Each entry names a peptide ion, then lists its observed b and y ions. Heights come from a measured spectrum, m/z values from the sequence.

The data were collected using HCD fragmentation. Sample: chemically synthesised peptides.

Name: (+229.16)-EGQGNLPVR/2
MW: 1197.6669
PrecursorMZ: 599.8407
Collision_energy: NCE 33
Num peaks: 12
175.119 709 y1
359.213 340 b1
371.240 200 y3
544.293 140 b3
601.314 120 b4
655.389 140 y6
715.357 669 b5
783.447 50 y7
828.441 999 b6
840.469 549 y8
925.494 40 b7
1024.562 330 b8

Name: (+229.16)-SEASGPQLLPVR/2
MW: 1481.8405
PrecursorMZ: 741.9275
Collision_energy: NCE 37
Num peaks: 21
175.119 849 y1
274.187 40 y2
317.202 350 b1
371.240 639 y3
446.245 639 b2
484.324 210 y4
517.282 440 b3
597.408 110 y5
604.314 480 b4
661.335 939 b5
725.467 30 y6
758.388 40 b6
822.520 200 y7
879.541 270 y8
886.447 999 b7
966.573 320 y9
999.531 589 b8
1037.610 480 y10
1112.615 380 b9
1166.653 230 y11
1209.668 10 b10

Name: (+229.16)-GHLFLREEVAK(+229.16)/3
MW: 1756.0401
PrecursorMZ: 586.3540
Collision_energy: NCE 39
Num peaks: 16
212.629 50 b2²⁺
269.171 130 b3²⁺
287.192 270 b1
342.705 170 b4²⁺
376.276 519 y1
424.251 999 b2
447.313 360 y2
477.298 60 b6²⁺
537.335 579 b3
546.381 200 y3
606.340 70 b8²⁺
675.424 110 y4
684.403 450 b4
797.487 140 b5
804.466 150 y5
1211.673 60 b8

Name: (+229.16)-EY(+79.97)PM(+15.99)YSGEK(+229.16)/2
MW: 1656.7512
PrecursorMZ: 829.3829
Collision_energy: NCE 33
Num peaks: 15
359.213 749 b1
376.276 709 y1
505.318 110 y2
528.765 30 y7²⁺
562.340 390 y3
602.242 999 b2
649.372 400 y4
650.280 40 y8²⁺
699.295 30 b3
812.435 300 y5
846.331 60 b4
1009.394 50 b5
1056.523 240 y7
1282.490 90 b8
1299.553 70 y8

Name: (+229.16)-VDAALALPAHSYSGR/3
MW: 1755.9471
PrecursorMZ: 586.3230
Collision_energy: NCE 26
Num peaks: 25
175.119 2 y1
319.172 2 y3
329.239 2 b1
353.667 42 y6²⁺
389.186 6 y7²⁺
437.712 208 y8²⁺
444.266 8 b2
482.236 10 y4
494.254 33 y9²⁺
515.303 6 b3
529.773 6 y10²⁺
569.268 42 y5
586.315 999 y11²⁺
594.851 15 b10²⁺
638.367 8 b11²⁺
657.352 2 y13²⁺
699.424 69 b5
706.327 31 y6
770.461 169 b6
777.364 21 y7
874.417 185 y8
883.545 85 b7
987.501 8 y9
1051.635 6 b9
1058.538 6 y10

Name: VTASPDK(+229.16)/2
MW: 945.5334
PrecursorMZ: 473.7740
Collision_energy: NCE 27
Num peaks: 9
201.123 240 b2
338.197 210 y4²⁺
359.193 200 b4
376.276 210 y1
424.240 30 y6²⁺
491.303 70 y2
588.355 999 y3
675.387 230 y4
746.425 320 y5

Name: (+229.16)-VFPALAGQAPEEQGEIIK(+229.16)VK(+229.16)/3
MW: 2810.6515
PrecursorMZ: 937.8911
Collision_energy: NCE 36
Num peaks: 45
329.239 769 b1
376.276 420 y1
416.805 90 y3²⁺
473.347 90 y4²⁺
475.344 220 y2
476.307 879 b2
529.889 160 y5²⁺
573.360 40 b3
594.410 40 y6²⁺
622.921 150 y7²⁺
644.397 500 b4
686.950 180 y8²⁺
751.471 190 y9²⁺
757.481 539 b5
815.993 30 y10²⁺
828.518 390 b6
832.602 370 y3
864.519 999 y11²⁺
885.540 250 b7
900.038 320 y12²⁺
945.686 350 y4
964.067 30 y13²⁺
992.578 240 y14²⁺
1013.598 500 b8
1028.096 170 y15²⁺
1058.770 200 y5
1084.635 739 b9
1120.157 40 y17²⁺
1168.683 370 y18²⁺
1169.165 470 b18²⁺
1187.813 80 y6
1218.699 60 b19²⁺
1242.217 160 y19²⁺
1244.834 380 y7
1310.731 70 b11
1372.893 120 y8
1439.773 50 b12
1501.935 90 y9
1567.832 20 b13
1630.978 50 y10
1728.031 340 y11
1753.896 30 b15
1799.068 70 y12
1866.980 10 b16
1984.148 20 y14

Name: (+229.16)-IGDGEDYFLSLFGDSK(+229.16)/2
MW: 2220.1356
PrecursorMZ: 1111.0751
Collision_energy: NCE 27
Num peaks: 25
343.254 190 b1
376.276 100 y1
400.276 40 b2
463.308 999 y2
515.303 869 b3
572.324 20 b4
578.335 40 y3
635.356 190 y4
701.367 90 b5
782.425 170 y5
816.394 420 b6
895.509 60 y6
979.457 80 b7
982.541 150 y7
1095.625 90 y8
1126.525 80 b8
1239.609 80 b9
1242.693 40 y9
1326.641 40 b10
1405.756 150 y10
1439.726 30 b11
1520.783 20 y11
1706.848 80 y13
1758.842 70 b14
1878.896 10 y15

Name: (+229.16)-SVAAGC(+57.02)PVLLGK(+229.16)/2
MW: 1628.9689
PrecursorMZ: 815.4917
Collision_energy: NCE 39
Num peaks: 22
317.202 999 b1
376.276 410 y1
416.271 779 b2
433.297 979 y2
487.308 779 b3
546.381 500 y3
558.345 430 b4
615.366 290 b5
659.465 320 y4
758.534 40 y5
775.397 519 b6
855.586 420 y6
872.450 30 b7
971.518 240 b8
1015.617 60 y7
1072.639 140 y8
1084.602 160 b9
1143.676 100 y9
1197.686 70 b10
1214.713 90 y10
1254.708 20 b11
1313.781 20 y11

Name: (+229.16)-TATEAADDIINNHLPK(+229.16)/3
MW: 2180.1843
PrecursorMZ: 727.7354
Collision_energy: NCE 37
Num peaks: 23
331.218 30 b1
362.239 20 y4²⁺
376.276 170 y1
402.255 40 b2
473.328 999 y2
476.282 10 y6²⁺
503.303 40 b3
586.413 140 y3
632.345 120 b4
703.382 120 b5
704.393 40 y10²⁺
723.471 30 y4
774.419 40 b6
775.430 20 y12²⁺
798.397 20 b13²⁺
837.514 10 y5
889.446 60 b7
951.557 20 y6
1004.473 330 b8
1117.557 100 b9
1230.641 30 b10
1344.684 20 b11
1458.727 30 b12

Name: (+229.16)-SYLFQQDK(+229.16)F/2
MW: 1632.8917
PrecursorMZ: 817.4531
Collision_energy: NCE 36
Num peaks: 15
317.202 400 b1
480.266 619 b2
523.344 999 y2
593.350 689 b3
638.371 240 y3
734.914 180 b8²⁺
740.418 450 b4
766.430 310 y4
868.477 360 b5
894.488 330 y5
996.535 200 b6
1041.557 460 y6
1111.562 649 b7
1154.641 240 y7
1317.704 170 y8

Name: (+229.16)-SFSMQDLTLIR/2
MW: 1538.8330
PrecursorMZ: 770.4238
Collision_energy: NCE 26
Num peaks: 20
175.119 420 y1
288.203 30 y2
317.202 210 b1
401.287 30 y3
464.271 120 b2
502.335 40 y4
551.303 80 b3
615.419 999 y5
682.343 80 b4
730.446 60 y6
810.402 80 b5
858.504 60 y7
925.429 849 b6
989.545 60 y8
1038.513 90 b7
1076.577 130 y9
1139.560 110 b8
1223.645 110 y10
1252.645 110 b9
1365.729 160 b10

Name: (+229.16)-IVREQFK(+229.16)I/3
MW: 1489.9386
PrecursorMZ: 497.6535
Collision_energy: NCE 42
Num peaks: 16
132.102 99 y1
299.716 284 b3²⁺
343.254 999 b1
364.237 86 b4²⁺
428.266 123 b5²⁺
442.323 691 b2
489.360 801 y2
501.800 49 b6²⁺
525.319 62 y6²⁺
574.853 296 y7²⁺
598.424 25 b3
636.428 456 y3
727.466 160 b4
764.487 148 y4
893.529 136 y5
1002.593 123 b6